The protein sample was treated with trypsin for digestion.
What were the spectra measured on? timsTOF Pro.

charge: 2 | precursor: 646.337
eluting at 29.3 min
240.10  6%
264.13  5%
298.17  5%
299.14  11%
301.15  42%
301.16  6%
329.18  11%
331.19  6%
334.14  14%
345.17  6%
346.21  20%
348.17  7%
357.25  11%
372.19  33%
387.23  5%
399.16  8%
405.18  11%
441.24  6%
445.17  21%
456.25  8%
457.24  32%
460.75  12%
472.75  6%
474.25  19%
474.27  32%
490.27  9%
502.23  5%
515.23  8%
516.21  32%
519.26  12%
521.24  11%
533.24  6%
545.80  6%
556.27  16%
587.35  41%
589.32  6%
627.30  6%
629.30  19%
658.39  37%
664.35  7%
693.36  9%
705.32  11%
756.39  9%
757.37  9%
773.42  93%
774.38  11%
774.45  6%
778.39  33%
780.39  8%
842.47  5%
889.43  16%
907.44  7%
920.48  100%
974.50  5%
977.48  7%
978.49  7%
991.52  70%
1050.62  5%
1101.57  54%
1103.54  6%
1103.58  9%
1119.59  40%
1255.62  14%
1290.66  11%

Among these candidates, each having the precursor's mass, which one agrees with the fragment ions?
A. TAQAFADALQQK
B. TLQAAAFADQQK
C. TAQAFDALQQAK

C - TAQAFDALQQAK. Number of matched b and y ions: 10 for A, 1 for B and 12 for C.

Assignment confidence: confident, 99%
Ions assigned: 301.15 -> b3 | 329.18 -> y3-NH3 | 334.14 -> internal AFD | 346.21 -> y3 | 372.19 -> b4 | 405.18 -> internal AFDA | 441.24 -> internal ALQQ | 457.24 -> y4-NH3 | 474.27 -> y4 | 502.23 -> b5-NH3 | 519.26 -> b5 | 587.35 -> y5 | 658.39 -> y6 | 705.32 -> b7 | 756.39 -> y7-NH3 | 773.42 -> y7 | 920.48 -> y8 | 974.50 -> y9-NH3 | 991.52 -> y9 | 1101.57 -> y10-H2O | 1119.59 -> y10